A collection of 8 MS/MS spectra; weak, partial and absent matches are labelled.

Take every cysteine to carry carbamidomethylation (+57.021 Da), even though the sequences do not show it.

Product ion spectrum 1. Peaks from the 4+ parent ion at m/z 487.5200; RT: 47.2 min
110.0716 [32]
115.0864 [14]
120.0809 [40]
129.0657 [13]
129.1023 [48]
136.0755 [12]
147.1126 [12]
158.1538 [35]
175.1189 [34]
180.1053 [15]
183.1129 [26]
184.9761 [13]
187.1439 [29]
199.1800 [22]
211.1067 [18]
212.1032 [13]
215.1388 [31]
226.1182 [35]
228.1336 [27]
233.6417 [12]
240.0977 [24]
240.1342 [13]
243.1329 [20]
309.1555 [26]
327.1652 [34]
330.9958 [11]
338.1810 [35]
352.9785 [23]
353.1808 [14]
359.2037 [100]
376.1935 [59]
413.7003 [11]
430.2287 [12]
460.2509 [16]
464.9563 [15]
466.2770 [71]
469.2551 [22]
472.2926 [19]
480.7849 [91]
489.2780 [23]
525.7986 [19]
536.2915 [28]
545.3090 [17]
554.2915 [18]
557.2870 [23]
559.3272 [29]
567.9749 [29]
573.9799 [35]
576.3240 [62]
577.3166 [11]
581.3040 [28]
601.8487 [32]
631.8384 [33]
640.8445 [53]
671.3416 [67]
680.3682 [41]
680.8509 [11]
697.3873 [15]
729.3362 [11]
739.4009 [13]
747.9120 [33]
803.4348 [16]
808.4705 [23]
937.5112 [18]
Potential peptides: {"INPQTLETLEKVDYRK": "99%"}
Elemental formula: C86H143N23O28
Explained intensity: 39%
Cleavages seen: 12 of 15
Matched peaks: 147.1126 -> y(1)+, 466.2770 -> y(3)+, 233.6417 -> y(3)++, 581.3040 -> y(4)+, 680.3682 -> y(5)+, 808.4705 -> y(6)+, 937.5112 -> y(7)+, 469.2551 -> y(7)++, 525.7986 -> y(8)++, 576.3240 -> y(9)++, 640.8445 -> y(10)++, 697.3873 -> y(11)++, 747.9120 -> y(12)++, 573.9799 -> y(14)+++, 228.1336 -> b(2)+, 554.2915 -> b(5)+, 129.1023 -> y(1)-H2O+, 460.2509 -> y(7)-H2O++, 631.8384 -> y(10)-H2O++, 739.4009 -> y(12)-NH3++, 211.1067 -> b(2)-NH3+, 309.1555 -> internal PQT-H2O, 327.1652 -> internal PQT, 136.0755 -> imm(Y)

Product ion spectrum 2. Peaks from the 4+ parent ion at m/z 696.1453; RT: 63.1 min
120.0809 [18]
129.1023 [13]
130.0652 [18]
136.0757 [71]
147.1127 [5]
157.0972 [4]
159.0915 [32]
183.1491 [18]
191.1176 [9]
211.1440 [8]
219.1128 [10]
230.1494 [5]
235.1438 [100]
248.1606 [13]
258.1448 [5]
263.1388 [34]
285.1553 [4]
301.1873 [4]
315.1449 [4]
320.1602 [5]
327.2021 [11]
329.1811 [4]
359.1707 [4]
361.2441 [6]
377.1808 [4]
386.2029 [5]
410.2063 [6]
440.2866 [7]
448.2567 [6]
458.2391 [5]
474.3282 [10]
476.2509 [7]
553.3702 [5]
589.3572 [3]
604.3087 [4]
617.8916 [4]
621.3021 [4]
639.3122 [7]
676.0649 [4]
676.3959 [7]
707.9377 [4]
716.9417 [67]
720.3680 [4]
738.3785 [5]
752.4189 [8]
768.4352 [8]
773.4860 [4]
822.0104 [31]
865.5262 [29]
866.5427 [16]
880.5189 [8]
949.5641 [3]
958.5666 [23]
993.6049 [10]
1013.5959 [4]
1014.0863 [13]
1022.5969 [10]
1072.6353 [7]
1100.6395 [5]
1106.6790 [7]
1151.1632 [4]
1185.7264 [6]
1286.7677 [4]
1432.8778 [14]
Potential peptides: {"YVFATGVQWSPIPTKIIKYDILTK": "99%"}
Elemental formula: C135H209N29O34
Explained intensity: 87%
Cleavages seen: 21 of 23
Matched peaks: 147.1127 -> y(1)+, 248.1606 -> y(2)+, 361.2441 -> y(3)+, 474.3282 -> y(4)+, 589.3572 -> y(5)+, 752.4189 -> y(6)+, 880.5189 -> y(7)+, 993.6049 -> y(8)+, 1106.6790 -> y(9)+, 617.8916 -> y(10)++, 1432.8778 -> y(12)+, 716.9417 -> y(12)++, 773.4860 -> y(13)++, 822.0104 -> y(14)++, 865.5262 -> y(15)++, 958.5666 -> y(16)++, 1022.5969 -> y(17)++, 1100.6395 -> y(19)++, 1151.1632 -> y(20)++, 263.1388 -> b(2)+, 410.2063 -> b(3)+, 639.3122 -> b(6)+, 738.3785 -> b(7)+, 129.1023 -> y(1)-H2O+, 230.1494 -> y(2)-H2O+, 707.9377 -> y(12)-H2O++, 949.5641 -> y(16)-H2O++, 1013.5959 -> y(17)-H2O++, 1014.0863 -> y(17)-NH3++, 621.3021 -> b(6)-H2O+, 720.3680 -> b(7)-H2O+, 235.1438 -> a(2)+, 157.0972 -> internal GV, 183.1491 -> internal PI-CO, 191.1176 -> internal FA-CO, 211.1440 -> internal PI, 219.1128 -> internal FA, 258.1448 -> internal TGV, 285.1553 -> internal GVQ, 315.1449 -> internal QW, 320.1602 -> internal FAT, 327.2021 -> internal PTK, 329.1811 -> internal ATGV, 377.1808 -> internal FATG, 386.2029 -> internal TGVQ, 440.2866 -> internal IPTK, 553.3702 -> internal PTKII, 120.0809 -> imm(F), 136.0757 -> imm(Y), 159.0915 -> imm(W)

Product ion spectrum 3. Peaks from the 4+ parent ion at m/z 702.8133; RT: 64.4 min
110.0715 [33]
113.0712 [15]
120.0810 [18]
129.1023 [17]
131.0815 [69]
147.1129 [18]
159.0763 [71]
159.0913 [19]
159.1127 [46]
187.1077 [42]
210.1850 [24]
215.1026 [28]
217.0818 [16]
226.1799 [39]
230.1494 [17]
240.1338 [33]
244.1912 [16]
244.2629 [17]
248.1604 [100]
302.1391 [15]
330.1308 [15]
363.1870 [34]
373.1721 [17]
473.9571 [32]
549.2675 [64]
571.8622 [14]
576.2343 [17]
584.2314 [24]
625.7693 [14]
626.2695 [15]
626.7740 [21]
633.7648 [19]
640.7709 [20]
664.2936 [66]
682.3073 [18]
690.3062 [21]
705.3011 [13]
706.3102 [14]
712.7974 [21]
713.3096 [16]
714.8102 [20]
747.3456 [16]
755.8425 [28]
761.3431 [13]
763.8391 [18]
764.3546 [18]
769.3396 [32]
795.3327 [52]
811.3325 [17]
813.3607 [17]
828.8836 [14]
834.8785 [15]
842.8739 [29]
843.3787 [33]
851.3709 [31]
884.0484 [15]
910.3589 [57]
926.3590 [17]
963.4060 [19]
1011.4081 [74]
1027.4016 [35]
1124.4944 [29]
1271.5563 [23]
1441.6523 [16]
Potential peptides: {"ASVDVDMHM(ox)DLHGLFITDMDWDTK": "50%", "ASVDVDM(ox)HMDLHGLFITDMDWDTK": "45%"}
These differ only in where the modification sits.
Matched peaks (best match): 147.1129 -> y(1)+, 248.1604 -> y(2)+, 363.1870 -> y(3)+, 549.2675 -> y(4)+, 664.2936 -> y(5)+, 795.3327 -> y(6)+, 910.3589 -> y(7)+, 1011.4081 -> y(8)+, 1124.4944 -> y(9)+, 1271.5563 -> y(10)+, 1441.6523 -> y(12)+, 884.0484 -> y(22)+++, 159.0763 -> b(2)+, 373.1721 -> b(4)+, 712.7974 -> b(13)++, 769.3396 -> b(14)++, 842.8739 -> b(15)++, 129.1023 -> y(1)-H2O+, 240.1338 -> b(3)-H2O+, 131.0815 -> a(2)+, 230.1494 -> a(3)+, 159.1127 -> internal SV-CO, 187.1077 -> internal SV, 215.1026 -> internal VD, 217.0818 -> internal TD, 330.1308 -> internal DVD, 110.0715 -> imm(H), 120.0810 -> imm(F), 159.0913 -> imm(W), 843.3787 -> b(15)++ 13C

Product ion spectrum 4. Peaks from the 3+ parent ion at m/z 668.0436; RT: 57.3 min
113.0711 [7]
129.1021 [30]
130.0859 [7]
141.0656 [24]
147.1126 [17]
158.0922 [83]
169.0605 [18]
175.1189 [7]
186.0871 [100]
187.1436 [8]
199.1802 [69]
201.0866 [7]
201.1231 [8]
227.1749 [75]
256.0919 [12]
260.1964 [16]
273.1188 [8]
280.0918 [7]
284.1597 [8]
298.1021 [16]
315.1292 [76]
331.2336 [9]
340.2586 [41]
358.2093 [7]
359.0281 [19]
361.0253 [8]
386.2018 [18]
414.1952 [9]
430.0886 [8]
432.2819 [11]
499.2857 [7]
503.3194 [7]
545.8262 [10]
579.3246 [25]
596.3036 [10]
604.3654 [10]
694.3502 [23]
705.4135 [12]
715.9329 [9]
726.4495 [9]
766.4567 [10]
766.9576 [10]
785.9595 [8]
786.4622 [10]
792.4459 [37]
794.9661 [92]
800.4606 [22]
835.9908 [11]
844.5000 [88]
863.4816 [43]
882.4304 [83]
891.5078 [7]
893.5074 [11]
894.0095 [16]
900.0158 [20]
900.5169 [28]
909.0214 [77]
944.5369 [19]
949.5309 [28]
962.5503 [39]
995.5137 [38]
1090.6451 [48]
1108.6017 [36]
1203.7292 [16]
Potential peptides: {"NAEVGTNLIKVASTTATALK": "99%"}
Elemental formula: C86H152N24O30
Explained intensity: 71%
Cleavages seen: 18 of 19
Matched peaks: 147.1126 -> y(1)+, 260.1964 -> y(2)+, 331.2336 -> y(3)+, 432.2819 -> y(4)+, 503.3194 -> y(5)+, 604.3654 -> y(6)+, 705.4135 -> y(7)+, 792.4459 -> y(8)+, 863.4816 -> y(9)+, 962.5503 -> y(10)+, 1090.6451 -> y(11)+, 545.8262 -> y(11)++, 1203.7292 -> y(12)+, 715.9329 -> y(14)++, 766.4567 -> y(15)++, 794.9661 -> y(16)++, 844.5000 -> y(17)++, 909.0214 -> y(18)++, 944.5369 -> y(19)++, 186.0871 -> b(2)+, 315.1292 -> b(3)+, 414.1952 -> b(4)+, 129.1021 -> y(1)-H2O+, 130.0859 -> y(1)-NH3+, 785.9595 -> y(16)-H2O++, 835.9908 -> y(17)-NH3++, 900.0158 -> y(18)-H2O++, 169.0605 -> b(2)-NH3+, 298.1021 -> b(3)-NH3+, 158.0922 -> a(2)+, 386.2018 -> a(4)+, 199.1802 -> internal LI-CO, 201.0866 -> internal AE, 227.1749 -> internal LI, 273.1188 -> internal GTN, 766.9576 -> y(15)++ 13C, 786.4622 -> y(16)-H2O++ 13C, 900.5169 -> y(18)-H2O++ 13C

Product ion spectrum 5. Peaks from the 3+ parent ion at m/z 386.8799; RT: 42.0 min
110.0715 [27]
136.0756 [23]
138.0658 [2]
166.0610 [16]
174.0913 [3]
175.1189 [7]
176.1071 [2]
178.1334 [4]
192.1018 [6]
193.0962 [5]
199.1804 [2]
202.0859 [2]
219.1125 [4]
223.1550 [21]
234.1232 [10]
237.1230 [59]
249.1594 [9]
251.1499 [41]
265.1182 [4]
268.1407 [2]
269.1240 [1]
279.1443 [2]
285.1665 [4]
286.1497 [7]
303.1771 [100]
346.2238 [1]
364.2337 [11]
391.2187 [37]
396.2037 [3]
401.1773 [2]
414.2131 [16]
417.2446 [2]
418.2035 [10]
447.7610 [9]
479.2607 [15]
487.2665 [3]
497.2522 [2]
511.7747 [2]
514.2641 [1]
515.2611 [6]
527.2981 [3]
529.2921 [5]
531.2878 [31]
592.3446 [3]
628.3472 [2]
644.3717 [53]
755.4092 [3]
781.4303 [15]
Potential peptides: {"TYIHIIDQR": "99%"}
Elemental formula: C52H83N15O15
Explained intensity: 86%
Cleavages seen: 8 of 8
Matched peaks: 175.1189 -> y(1)+, 303.1771 -> y(2)+, 418.2035 -> y(3)+, 531.2878 -> y(4)+, 644.3717 -> y(5)+, 781.4303 -> y(6)+, 391.2187 -> y(6)++, 447.7610 -> y(7)++, 529.2921 -> y(8)++, 265.1182 -> b(2)+, 515.2611 -> b(4)+, 628.3472 -> b(5)+, 285.1665 -> y(2)-H2O+, 286.1497 -> y(2)-NH3+, 401.1773 -> y(3)-NH3+, 514.2641 -> y(4)-NH3+, 497.2522 -> b(4)-H2O+, 237.1230 -> a(2)+, 487.2665 -> a(4)+, 223.1550 -> internal IH-CO, 251.1499 -> internal IH, 364.2337 -> internal IHI, 414.2131 -> internal YIH, 479.2607 -> internal HIID, 527.2981 -> internal YIHI, 110.0715 -> imm(H), 136.0756 -> imm(Y)

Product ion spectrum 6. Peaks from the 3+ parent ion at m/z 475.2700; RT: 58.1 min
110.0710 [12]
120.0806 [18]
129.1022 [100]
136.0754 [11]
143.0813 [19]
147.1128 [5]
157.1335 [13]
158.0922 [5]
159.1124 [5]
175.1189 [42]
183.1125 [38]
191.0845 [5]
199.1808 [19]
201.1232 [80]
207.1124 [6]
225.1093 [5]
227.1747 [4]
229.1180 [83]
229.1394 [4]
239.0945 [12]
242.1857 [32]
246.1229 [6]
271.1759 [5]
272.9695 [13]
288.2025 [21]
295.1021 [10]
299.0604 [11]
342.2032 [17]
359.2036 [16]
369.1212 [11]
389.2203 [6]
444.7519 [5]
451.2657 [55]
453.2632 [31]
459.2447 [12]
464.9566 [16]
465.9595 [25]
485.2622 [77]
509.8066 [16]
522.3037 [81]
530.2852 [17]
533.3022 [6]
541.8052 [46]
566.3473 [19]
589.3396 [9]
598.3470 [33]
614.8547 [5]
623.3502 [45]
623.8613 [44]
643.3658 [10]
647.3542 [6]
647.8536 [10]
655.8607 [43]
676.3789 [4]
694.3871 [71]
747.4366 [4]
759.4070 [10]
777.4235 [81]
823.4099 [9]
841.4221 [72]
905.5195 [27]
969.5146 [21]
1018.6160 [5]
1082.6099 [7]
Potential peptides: {"LDILKM(ox)ATAYIR": "99%"}
Elemental formula: C64H110N16O18S
Explained intensity: 72%
Cleavages seen: 11 of 11
Matched peaks: 175.1189 -> y(1)+, 288.2025 -> y(2)+, 451.2657 -> y(3)+, 522.3037 -> y(4)+, 623.3502 -> y(5)+, 694.3871 -> y(6)+, 841.4221 -> y(7)+, 969.5146 -> y(8)+, 485.2622 -> y(8)++, 1082.6099 -> y(9)+, 541.8052 -> y(9)++, 598.3470 -> y(10)++, 655.8607 -> y(11)++, 229.1180 -> b(2)+, 342.2032 -> b(3)+, 158.0922 -> y(1)-NH3+, 271.1759 -> y(2)-NH3+, 676.3789 -> y(6)-H2O+, 777.4235 -> y(7)-CH4SO+, 823.4099 -> y(7)-H2O+, 905.5195 -> y(8)-CH4SO+, 453.2632 -> y(8)-CH4SO++, 509.8066 -> y(9)-CH4SO++, 566.3473 -> y(10)-CH4SO++, 589.3396 -> y(10)-H2O++, 623.8613 -> y(11)-CH4SO++, 201.1232 -> a(2)+, 199.1808 -> internal IL-CO, 227.1747 -> internal IL, 242.1857 -> internal LK, 389.2203 -> internal LKM(ox), 136.0754 -> imm(Y)

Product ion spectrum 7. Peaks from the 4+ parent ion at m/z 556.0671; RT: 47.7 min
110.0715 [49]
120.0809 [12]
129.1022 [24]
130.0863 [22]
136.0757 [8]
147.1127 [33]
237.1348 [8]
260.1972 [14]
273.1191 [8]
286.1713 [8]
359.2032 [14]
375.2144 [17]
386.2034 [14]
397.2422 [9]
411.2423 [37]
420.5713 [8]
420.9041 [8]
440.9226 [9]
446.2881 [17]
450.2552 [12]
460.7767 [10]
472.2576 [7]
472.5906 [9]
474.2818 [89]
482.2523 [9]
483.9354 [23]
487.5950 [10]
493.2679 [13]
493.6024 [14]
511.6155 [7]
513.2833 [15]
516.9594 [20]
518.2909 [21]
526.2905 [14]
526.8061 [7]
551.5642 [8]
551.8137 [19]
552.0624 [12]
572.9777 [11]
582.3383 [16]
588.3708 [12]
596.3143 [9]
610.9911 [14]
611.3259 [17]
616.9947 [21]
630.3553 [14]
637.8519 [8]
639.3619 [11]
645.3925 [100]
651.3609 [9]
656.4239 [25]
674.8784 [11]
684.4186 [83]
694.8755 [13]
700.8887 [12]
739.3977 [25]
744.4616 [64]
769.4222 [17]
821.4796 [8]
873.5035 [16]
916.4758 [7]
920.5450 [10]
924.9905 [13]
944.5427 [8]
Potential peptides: {"RFAVPLHVDKNAEVGTNLIK": "99%"}
Elemental formula: C100H165N29O28
Explained intensity: 81%
Cleavages seen: 16 of 19
Matched peaks: 147.1127 -> y(1)+, 260.1972 -> y(2)+, 588.3708 -> y(5)+, 645.3925 -> y(6)+, 744.4616 -> y(7)+, 873.5035 -> y(8)+, 944.5427 -> y(9)+, 651.3609 -> y(12)++, 700.8887 -> y(13)++, 769.4222 -> y(14)++, 513.2833 -> y(14)+++, 375.2144 -> b(3)+, 474.2818 -> b(4)+, 286.1713 -> b(5)++, 684.4186 -> b(6)+, 821.4796 -> b(7)+, 411.2423 -> b(7)++, 920.5450 -> b(8)+, 460.7767 -> b(8)++, 518.2909 -> b(9)++, 582.3383 -> b(10)++, 639.3619 -> b(11)++, 674.8784 -> b(12)++, 450.2552 -> b(12)+++, 739.3977 -> b(13)++, 493.2679 -> b(13)+++, 526.2905 -> b(14)+++, 924.9905 -> b(17)++, 616.9947 -> b(17)+++, 129.1022 -> y(1)-H2O+, 130.0863 -> y(1)-NH3+, 630.3553 -> b(11)-H2O++, 916.4758 -> b(17)-NH3++, 446.2881 -> a(4)+, 656.4239 -> a(6)+, 551.5642 -> prec-H2O++++, 551.8137 -> prec-NH3++++, 237.1348 -> internal HV, 273.1191 -> internal GTN, 386.2034 -> internal GTNL, 110.0715 -> imm(H), 120.0809 -> imm(F), 493.6024 -> b(13)+++ 13C, 552.0624 -> prec-NH3++++ 13C

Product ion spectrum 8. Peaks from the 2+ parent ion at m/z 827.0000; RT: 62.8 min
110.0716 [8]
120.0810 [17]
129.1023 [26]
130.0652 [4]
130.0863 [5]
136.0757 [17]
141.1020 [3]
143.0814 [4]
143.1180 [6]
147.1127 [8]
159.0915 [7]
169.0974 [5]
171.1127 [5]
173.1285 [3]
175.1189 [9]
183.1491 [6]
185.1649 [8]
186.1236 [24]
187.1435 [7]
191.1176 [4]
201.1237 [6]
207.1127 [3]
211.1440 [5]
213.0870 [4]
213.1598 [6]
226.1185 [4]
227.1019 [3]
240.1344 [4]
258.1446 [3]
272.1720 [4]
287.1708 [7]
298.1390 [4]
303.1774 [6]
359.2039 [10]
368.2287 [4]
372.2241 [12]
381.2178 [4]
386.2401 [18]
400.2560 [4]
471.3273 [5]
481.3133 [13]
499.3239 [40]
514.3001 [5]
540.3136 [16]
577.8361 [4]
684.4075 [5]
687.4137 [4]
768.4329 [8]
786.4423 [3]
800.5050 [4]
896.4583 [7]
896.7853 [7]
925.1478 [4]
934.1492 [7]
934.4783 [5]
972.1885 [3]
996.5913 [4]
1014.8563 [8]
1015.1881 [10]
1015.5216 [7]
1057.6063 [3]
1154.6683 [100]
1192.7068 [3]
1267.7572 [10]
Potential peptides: {"VTGKIPAWLQGTLLR": "90%"}
Elemental formula: C77H129N21O19
Explained intensity: 51%
Cleavages seen: 8 of 14
Matched peaks: 175.1189 -> y(1)+, 687.4137 -> y(6)+, 800.5050 -> y(7)+, 1057.6063 -> y(9)+, 1154.6683 -> y(10)+, 577.8361 -> y(10)++, 1267.7572 -> y(11)+, 201.1237 -> b(2)+, 258.1446 -> b(3)+, 386.2401 -> b(4)+, 499.3239 -> b(5)+, 240.1344 -> b(3)-H2O+, 368.2287 -> b(4)-H2O+, 481.3133 -> b(5)-H2O+, 173.1285 -> a(2)+, 471.3273 -> a(5)+, 141.1020 -> internal PA-CO, 169.0974 -> internal PA, 183.1491 -> internal IP-CO, 186.1236 -> internal GK, 211.1440 -> internal IP, 287.1708 -> internal TGK, 400.2560 -> internal TGKI, 159.0915 -> imm(W)

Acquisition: Species: Homo sapiens. Digested with trypsin. The peptide ions were fragmented by HCD.